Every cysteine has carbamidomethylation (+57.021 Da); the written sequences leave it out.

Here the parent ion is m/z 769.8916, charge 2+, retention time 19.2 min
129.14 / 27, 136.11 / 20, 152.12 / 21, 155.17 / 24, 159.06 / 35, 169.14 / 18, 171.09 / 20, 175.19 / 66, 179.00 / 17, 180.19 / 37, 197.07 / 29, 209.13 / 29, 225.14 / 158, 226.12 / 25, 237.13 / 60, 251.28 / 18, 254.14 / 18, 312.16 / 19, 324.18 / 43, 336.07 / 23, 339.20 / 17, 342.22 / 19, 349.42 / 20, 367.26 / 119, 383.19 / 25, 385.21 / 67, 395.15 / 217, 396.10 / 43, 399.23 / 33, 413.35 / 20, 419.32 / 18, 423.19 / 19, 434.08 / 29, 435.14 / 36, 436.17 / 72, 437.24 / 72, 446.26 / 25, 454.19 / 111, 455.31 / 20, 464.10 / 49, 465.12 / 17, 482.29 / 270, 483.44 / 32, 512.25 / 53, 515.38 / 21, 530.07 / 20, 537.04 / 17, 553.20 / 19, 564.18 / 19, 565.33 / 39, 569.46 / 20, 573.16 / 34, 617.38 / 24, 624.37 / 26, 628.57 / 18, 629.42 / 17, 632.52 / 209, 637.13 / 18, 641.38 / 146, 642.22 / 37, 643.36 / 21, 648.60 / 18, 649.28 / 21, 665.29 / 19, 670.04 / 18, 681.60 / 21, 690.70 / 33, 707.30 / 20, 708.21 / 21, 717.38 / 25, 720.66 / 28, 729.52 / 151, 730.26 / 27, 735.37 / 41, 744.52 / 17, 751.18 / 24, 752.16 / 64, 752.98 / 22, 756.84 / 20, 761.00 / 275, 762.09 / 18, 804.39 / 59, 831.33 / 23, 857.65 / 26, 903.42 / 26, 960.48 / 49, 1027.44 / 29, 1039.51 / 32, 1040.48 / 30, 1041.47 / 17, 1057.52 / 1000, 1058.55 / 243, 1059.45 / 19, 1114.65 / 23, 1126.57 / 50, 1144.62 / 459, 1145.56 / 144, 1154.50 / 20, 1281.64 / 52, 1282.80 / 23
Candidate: SAVHSPGVYELSHR
Reliability: near certain
Calculated monoisotopic mass: 1537.7637 Da
Error: +3.2 ppm
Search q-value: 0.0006
Neutral mass: 1537.769 Da
Residues the ladder does not order: S1-A2
Fragment annotation:
mz,ion
175.19,y(1) +R
312.16,y(2) +H
399.23,y(3) +S
512.25,y(4) +L
641.38,y(5) +E
804.39,y(6) +Y
903.42,y(7) +V
960.48,y(8) +G
1057.52,y(9) +P
1144.62,y(10) +S
1281.64,y(11) +H
159.06,b(2) +SA
395.15,b(4) +VH
482.29,b(5) +S
735.37,b(8) +PGV
1027.44,b(10) +YE
624.37,y(5)-NH3
1039.51,y(9)-H2O
1126.57,y(10)-H2O
632.52,y(11)-H2O^2
717.38,b(8)-H2O
367.26,a(4)
454.19,a(5)
761.00,precursor-H2O^2
136.11,immonium Y
396.10,b(4) M+1
483.44,b(5) M+1
642.22,y(5) M+1
1058.55,y(9) M+1
1145.56,y(10) M+1
1282.80,y(11) M+1

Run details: In terms of species, the sample is from Sus scrofa domesticus. Digestion of the proteins employed trypsin. MS2 fragmentation method: HCD. Fragments were measured at unit resolution, so match them within 0.5 m/z.